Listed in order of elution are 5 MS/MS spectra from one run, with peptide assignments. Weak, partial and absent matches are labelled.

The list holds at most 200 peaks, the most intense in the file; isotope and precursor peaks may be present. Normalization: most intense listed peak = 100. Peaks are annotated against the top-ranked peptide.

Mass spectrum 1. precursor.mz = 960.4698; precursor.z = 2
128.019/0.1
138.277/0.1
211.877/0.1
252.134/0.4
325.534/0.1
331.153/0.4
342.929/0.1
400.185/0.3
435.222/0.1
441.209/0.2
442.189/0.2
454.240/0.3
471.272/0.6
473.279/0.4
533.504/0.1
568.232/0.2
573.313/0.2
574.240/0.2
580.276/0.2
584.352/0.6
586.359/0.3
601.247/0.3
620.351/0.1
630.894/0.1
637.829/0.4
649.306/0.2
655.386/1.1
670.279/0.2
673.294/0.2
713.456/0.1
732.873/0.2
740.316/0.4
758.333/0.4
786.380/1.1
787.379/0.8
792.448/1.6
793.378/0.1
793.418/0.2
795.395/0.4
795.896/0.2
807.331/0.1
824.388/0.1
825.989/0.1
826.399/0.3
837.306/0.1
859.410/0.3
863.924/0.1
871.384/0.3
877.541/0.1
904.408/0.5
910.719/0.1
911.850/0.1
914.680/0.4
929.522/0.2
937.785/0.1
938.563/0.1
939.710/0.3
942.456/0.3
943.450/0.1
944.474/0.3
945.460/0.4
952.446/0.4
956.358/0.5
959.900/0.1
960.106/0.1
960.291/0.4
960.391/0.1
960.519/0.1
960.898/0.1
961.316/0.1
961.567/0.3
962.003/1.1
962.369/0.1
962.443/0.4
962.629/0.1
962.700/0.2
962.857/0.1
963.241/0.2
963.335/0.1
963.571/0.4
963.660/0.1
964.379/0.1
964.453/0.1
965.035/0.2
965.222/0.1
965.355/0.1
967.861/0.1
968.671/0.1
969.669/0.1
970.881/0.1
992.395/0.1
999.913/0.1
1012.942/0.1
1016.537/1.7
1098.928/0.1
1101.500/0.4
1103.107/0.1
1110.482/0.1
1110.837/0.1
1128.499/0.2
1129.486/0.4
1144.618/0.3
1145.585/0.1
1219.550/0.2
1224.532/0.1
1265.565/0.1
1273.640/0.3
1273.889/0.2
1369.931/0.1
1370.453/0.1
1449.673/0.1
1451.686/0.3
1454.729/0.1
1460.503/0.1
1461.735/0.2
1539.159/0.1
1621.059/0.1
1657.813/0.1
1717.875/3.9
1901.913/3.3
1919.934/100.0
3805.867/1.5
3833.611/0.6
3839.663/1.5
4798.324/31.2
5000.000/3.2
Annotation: 441.209 = b4-H2O, 442.189 = b4-NH3, 454.240 = y5-NH3, 471.272 = y5, 584.352 = y6, 655.386 = y7, 758.333 = b7-H2O, 786.380 = y15-H2O^2, 792.448 = y8, 793.378 = b15-H2O^2, 795.395 = y15^2, 795.896 = y15^2 13C, 904.408 = b8, 929.522 = y9, 1016.537 = y10, 1110.482 = b10-H2O, 1128.499 = b10, 1144.618 = y11, 1265.565 = b11, 1273.640 = y12, 1449.673 = b13, 1461.735 = y14, 1717.875 = y16, 1919.934 = precursor
Putative peptide: SDKQSTEQSHHAIGPAAR
Posterior probability: 60%
Competing matches: anything else (confidence 40%)

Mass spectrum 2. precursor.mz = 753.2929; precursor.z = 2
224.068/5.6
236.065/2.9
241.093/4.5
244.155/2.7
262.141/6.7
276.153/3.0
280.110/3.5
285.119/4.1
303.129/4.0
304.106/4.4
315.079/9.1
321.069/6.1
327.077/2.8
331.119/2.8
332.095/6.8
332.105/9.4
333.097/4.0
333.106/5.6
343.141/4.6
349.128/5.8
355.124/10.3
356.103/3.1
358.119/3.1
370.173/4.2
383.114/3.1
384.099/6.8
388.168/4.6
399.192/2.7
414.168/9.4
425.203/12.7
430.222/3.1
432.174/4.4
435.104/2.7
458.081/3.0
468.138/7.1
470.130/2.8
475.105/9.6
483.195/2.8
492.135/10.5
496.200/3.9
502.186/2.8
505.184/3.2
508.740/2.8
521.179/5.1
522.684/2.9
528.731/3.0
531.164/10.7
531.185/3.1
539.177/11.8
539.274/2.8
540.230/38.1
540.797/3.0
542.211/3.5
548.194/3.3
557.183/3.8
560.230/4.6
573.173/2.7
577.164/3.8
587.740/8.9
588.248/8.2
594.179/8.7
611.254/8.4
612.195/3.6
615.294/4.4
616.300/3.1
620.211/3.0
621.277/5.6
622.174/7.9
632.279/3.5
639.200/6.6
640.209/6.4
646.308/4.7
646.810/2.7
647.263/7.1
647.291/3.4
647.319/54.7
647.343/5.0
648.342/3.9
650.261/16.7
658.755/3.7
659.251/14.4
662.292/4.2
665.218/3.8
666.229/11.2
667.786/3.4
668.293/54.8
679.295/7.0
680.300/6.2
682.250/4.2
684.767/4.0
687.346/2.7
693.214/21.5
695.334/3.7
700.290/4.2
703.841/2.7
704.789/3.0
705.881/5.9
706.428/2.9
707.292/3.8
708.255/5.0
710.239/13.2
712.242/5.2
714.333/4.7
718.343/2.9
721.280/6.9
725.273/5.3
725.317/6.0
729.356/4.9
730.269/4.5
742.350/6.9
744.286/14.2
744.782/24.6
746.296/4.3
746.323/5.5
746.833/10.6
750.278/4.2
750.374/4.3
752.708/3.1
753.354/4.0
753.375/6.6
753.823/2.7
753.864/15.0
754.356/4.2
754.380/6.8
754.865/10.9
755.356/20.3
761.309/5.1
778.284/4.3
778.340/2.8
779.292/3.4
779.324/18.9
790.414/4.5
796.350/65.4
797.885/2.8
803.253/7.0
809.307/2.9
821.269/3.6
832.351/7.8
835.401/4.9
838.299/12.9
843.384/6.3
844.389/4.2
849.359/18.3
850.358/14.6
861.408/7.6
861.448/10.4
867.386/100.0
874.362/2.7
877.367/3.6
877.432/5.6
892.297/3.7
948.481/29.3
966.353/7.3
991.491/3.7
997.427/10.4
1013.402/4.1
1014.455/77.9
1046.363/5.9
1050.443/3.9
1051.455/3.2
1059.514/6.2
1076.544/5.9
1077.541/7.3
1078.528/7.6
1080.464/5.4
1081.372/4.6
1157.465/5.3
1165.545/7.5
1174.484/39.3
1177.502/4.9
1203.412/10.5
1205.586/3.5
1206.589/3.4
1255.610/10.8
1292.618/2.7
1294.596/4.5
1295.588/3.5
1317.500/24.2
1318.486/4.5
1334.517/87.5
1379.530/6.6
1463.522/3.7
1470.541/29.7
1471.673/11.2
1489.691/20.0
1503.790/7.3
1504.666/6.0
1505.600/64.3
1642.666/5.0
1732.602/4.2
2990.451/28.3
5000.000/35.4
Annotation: 262.141 = y2, 304.106 = a3, 315.079 = b3-NH3, 321.069 = internal C(cam)C(cam), 332.105 = b3, 425.203 = y3, 468.138 = internal C(cam)C(cam)F, 475.105 = b4-NH3, 492.135 = b4, 539.177 = internal C(cam)C(cam)FA, 540.230 = y4, 587.740 = y9^2, 622.174 = b5-NH3, 639.200 = b5, 658.755 = y10-H2O^2, 659.251 = y10-NH3^2, 668.293 = y5, 693.214 = b6-NH3, 710.239 = b6, 744.286 = precursor-H2O^2, 744.782 = precursor-NH3^2, 778.340 = y6-H2O, 779.324 = y6-NH3, 796.350 = y6, 821.269 = b7-NH3, 838.299 = b7, 867.386 = y7, 966.353 = b8, 997.427 = y8-NH3, 1014.455 = y8, 1081.372 = b9, 1157.465 = y9-NH3, 1174.484 = y9, 1317.500 = y10-NH3, 1334.517 = y10
Putative peptide: GNC(cam)C(cam)FAQQDYDK
Posterior probability: 99%
Matched intensity: 42%; Backbone bonds with an ion: 9 of 11

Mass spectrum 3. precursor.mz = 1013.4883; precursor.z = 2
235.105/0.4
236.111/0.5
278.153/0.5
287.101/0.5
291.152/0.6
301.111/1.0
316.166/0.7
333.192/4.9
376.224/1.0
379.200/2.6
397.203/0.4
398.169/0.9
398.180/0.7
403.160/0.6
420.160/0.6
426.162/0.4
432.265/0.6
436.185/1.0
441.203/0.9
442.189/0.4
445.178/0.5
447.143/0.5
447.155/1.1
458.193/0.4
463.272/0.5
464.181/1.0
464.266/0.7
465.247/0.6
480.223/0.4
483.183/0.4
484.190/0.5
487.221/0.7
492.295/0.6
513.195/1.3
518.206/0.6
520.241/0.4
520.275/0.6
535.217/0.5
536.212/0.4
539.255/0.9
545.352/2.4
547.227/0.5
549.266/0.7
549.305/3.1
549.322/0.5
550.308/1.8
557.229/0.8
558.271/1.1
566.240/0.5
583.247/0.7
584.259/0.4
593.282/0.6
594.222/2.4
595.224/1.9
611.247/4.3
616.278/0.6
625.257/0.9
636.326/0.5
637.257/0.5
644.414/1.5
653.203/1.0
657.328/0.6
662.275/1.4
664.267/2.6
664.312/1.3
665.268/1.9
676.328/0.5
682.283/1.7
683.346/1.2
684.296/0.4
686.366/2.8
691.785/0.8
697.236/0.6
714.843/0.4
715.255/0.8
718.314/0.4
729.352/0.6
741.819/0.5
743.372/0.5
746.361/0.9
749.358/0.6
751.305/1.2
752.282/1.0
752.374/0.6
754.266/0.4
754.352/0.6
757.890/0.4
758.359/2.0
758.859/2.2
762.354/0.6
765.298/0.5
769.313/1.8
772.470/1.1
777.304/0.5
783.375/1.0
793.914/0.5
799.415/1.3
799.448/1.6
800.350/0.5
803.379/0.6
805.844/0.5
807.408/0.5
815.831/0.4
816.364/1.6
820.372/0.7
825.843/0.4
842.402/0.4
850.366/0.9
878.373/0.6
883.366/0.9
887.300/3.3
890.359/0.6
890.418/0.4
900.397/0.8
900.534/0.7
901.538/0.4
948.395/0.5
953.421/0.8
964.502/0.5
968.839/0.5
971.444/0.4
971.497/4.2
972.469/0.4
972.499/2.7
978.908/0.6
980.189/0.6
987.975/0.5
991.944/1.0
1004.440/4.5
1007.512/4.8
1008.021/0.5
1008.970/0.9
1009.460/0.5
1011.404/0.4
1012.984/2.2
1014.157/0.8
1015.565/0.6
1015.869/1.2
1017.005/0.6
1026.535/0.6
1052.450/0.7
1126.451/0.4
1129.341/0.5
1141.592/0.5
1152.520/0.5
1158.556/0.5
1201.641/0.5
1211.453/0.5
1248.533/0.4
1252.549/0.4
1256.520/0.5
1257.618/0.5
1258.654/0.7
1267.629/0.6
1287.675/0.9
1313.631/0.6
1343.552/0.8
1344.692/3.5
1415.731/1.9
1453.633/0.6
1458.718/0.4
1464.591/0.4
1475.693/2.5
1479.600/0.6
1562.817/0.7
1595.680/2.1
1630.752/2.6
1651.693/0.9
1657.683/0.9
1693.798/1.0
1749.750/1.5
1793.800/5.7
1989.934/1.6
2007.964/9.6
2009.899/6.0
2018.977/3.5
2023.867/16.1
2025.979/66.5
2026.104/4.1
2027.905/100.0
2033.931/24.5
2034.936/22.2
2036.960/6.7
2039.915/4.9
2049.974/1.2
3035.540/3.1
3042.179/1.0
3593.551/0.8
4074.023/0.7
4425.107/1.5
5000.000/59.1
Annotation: 301.111 = b3, 316.166 = y2-NH3, 333.192 = y2, 432.265 = y3, 436.185 = a4, 447.155 = b4-NH3, 464.181 = b4, 594.222 = b5-NH3, 595.224 = b5-NH3 13C, 611.247 = b5, 644.414 = y5, 664.267 = b6-H2O, 665.268 = b6-H2O 13C, 682.283 = b6, 751.305 = b7-H2O, 752.282 = b7-NH3, 769.313 = b7, 772.470 = y6, 883.366 = b9, 900.534 = y7, 901.538 = y7 13C, 1015.565 = y8, 1126.451 = b11, 1344.692 = y12, 1415.731 = y13, 1464.591 = b14-NH3, 1693.798 = b16, 2025.979 = precursor
Putative peptide: QGDYFASGGQDQQVLVWK
Posterior probability: 90%
Matched intensity: 21%; Backbone bonds with an ion: 12 of 17

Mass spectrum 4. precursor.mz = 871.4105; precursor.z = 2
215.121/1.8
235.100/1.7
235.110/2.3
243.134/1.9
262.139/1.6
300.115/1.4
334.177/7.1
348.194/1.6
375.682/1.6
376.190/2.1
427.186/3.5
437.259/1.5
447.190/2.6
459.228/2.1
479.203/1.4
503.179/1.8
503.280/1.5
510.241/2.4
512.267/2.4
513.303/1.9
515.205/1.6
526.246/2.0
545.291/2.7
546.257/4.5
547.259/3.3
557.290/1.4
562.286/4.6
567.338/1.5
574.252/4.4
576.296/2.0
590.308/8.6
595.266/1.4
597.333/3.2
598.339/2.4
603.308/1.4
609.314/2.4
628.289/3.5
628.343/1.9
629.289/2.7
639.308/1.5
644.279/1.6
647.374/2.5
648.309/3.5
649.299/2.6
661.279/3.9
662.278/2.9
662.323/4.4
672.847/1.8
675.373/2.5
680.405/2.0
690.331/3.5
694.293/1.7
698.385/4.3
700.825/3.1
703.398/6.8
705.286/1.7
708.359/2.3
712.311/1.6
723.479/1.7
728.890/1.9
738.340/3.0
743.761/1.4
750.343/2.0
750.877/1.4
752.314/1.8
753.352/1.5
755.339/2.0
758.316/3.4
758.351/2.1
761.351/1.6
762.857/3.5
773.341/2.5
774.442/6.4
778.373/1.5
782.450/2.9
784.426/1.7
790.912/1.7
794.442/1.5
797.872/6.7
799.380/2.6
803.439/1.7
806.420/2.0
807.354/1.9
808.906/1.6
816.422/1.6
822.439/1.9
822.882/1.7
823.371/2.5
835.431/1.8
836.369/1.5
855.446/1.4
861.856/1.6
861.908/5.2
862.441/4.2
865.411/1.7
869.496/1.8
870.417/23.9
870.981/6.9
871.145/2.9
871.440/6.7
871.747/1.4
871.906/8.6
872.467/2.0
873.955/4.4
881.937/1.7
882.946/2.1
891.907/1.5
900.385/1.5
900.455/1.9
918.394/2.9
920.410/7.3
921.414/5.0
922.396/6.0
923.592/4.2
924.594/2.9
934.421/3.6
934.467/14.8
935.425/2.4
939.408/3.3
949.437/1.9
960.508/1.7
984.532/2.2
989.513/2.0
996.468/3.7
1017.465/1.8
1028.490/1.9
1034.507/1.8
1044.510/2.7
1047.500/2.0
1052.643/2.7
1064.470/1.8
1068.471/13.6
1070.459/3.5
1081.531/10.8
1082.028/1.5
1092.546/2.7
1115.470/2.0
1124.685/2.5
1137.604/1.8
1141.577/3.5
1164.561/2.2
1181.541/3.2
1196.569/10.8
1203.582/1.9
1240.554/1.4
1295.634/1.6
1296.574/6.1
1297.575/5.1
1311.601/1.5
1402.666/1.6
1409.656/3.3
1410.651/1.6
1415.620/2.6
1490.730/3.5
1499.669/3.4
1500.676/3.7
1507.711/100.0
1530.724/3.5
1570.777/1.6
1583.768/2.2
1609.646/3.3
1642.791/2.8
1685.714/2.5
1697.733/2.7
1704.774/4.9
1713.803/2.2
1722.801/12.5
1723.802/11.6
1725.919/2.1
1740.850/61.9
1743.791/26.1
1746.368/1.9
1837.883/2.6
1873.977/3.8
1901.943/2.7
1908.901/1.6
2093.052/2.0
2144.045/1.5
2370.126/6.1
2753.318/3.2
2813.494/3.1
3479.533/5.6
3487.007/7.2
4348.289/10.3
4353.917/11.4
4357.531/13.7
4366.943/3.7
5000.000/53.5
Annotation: 235.110 = b2, 262.139 = y2, 427.186 = internal PDVD, 447.190 = b4, 459.228 = y8-NH3^2, 503.280 = y4, 546.257 = b5, 547.259 = b5 13C, 574.252 = internal PDVDF, 590.308 = y5, 639.308 = y11-H2O^2, 648.309 = y11^2, 661.279 = b6, 662.278 = b6 13C, 703.398 = y6, 774.442 = y7, 797.872 = y14^2, 934.467 = y8, 1081.531 = y9, 1196.569 = y10, 1295.634 = y11, 1507.711 = y13
Putative peptide: FSPDVDFC(cam)ALSQLDK
Posterior probability: 99%
Matched intensity: 24%; Backbone bonds with an ion: 11 of 14

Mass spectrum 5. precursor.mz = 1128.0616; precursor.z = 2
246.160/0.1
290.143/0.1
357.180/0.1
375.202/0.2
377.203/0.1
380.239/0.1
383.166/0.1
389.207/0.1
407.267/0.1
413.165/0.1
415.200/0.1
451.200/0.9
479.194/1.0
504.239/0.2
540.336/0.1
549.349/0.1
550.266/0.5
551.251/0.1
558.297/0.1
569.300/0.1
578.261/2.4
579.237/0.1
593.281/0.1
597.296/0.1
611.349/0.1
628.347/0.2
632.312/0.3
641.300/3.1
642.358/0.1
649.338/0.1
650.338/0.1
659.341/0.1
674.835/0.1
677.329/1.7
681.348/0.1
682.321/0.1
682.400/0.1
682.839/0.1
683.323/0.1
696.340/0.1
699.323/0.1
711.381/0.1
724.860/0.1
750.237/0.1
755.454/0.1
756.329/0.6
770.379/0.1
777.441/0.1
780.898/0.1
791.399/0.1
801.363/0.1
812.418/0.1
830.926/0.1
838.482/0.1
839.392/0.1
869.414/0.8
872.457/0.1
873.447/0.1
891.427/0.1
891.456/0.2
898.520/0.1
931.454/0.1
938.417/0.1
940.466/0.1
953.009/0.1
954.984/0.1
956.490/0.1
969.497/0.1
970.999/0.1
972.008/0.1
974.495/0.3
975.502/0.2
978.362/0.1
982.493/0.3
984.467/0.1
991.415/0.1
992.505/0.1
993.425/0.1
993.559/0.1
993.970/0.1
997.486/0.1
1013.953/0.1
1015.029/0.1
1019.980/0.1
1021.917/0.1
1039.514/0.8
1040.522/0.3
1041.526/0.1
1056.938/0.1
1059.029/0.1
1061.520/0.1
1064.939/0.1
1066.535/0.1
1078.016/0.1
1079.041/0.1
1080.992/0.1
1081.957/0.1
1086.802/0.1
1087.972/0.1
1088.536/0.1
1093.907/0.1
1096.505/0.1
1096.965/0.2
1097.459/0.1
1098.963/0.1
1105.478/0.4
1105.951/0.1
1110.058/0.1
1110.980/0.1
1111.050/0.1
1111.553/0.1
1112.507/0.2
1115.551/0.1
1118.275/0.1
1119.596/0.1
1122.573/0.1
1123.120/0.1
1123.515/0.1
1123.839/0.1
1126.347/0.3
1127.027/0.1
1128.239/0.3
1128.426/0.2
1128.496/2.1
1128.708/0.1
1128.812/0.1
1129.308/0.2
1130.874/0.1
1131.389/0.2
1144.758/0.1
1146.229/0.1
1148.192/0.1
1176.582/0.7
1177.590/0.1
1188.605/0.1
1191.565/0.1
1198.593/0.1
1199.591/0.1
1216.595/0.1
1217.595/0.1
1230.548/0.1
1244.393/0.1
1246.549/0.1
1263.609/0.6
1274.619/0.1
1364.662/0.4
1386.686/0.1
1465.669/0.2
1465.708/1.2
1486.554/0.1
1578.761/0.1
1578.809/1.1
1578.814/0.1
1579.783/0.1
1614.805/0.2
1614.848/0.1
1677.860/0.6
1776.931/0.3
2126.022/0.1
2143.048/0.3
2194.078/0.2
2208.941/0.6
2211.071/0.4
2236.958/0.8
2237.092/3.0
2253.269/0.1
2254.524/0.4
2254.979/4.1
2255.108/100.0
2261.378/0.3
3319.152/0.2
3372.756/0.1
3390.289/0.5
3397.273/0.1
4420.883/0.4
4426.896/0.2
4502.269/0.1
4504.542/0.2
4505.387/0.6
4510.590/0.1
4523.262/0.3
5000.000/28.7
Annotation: 246.160 = y2, 375.202 = y3, 451.200 = a4, 479.194 = b4, 504.239 = y4, 550.266 = a5, 578.261 = b5, 632.312 = y11^2, 641.300 = y5, 649.338 = a6, 677.329 = b6, 682.839 = y12^2, 756.329 = y6, 780.898 = y14-H2O^2, 830.926 = y15-NH3^2, 869.414 = y7, 873.447 = b8-H2O, 891.456 = b8, 974.495 = b9-H2O, 975.502 = b9-H2O 13C, 982.493 = y8, 992.505 = b9, 1039.514 = y9, 1040.522 = y9 13C, 1041.526 = y9 13C2, 1061.520 = b10-H2O, 1176.582 = y10, 1177.590 = y10 13C, 1188.605 = a11, 1198.593 = b11-H2O, 1199.591 = b11-H2O 13C, 1216.595 = b11, 1217.595 = b11 13C, 1263.609 = y11, 1364.662 = y12, 1465.708 = y13, 1614.805 = b15, 1677.860 = y15, 1776.931 = y16, 2255.108 = precursor
Putative peptide: (pyro)-QFGYVVLTTSHGILDHEEAR
Posterior probability: 90%
Matched intensity: 68%; Backbone bonds with an ion: 15 of 19

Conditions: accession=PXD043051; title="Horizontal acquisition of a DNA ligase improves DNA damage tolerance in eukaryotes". The specimen is from Adineta vaga. The sample: material: whole animal soluble protein extract. Enzyme used for proteolysis: trypsin. The mass spectrometer used for acquisition was timsTOF Pro.